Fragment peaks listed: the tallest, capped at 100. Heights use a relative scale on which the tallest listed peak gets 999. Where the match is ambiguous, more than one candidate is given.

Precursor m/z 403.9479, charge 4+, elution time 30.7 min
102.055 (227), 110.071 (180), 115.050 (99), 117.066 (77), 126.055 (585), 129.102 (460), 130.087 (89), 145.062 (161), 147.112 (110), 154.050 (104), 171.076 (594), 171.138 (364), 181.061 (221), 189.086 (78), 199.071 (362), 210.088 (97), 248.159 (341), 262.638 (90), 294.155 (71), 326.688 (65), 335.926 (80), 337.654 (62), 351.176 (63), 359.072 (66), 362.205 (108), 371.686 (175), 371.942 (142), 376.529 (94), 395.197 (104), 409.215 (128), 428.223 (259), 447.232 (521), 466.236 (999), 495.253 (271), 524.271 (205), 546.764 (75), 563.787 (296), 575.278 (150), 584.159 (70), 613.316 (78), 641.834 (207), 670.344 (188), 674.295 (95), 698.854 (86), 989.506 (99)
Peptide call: ESGGGVHHEAKFETK - 99%
PTMs: none | Elemental formula: C69H105N21O24 | Calculated monoisotopic mass: 1611.7641 Da | Mass error: -1.0 ppm | Matched intensity: 69% | Cleavages seen: 12 of 14 | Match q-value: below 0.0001 | Neutral mass: 1611.762 Da | Order not fixed by the main ion series: H8-E9, F12-E13
Labelled peaks:
* 147.11 = y1
* 248.16 = y2
* 524.27 = y4
* 262.64 = y4 2+
* 326.69 = y5 2+
* 362.21 = y6 2+
* 989.51 = y8
* 495.25 = y8 2+
* 563.79 = y9 2+
* 613.32 = y10 2+
* 409.22 = y10 3+
* 641.83 = y11 2+
* 428.22 = y11 3+
* 670.34 = y12 2+
* 447.23 = y12 3+
* 698.85 = y13 2+
* 466.24 = y13 3+
* 371.69 = y14 4+
* 129.10 = y1-H2O
* 130.09 = y1-NH3
* 199.07 = b2-H2O
* 674.30 = b13-H2O 2+
* 102.06 = a1
* 189.09 = a2
* 115.05 = int. GG
* 117.07 = int. SG-CO
* 145.06 = int. SG
* 294.16 = int. GVH
* 351.18 = int. GGVH
* 110.07 = imm H

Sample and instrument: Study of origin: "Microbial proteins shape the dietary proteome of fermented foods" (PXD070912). Experimental condition: material: tempeh; extract: SDS lysate, S-Trap tryptic peptides. Digest: trypsin. Data were collected with HCD fragmentation on Orbitrap Exploris 480.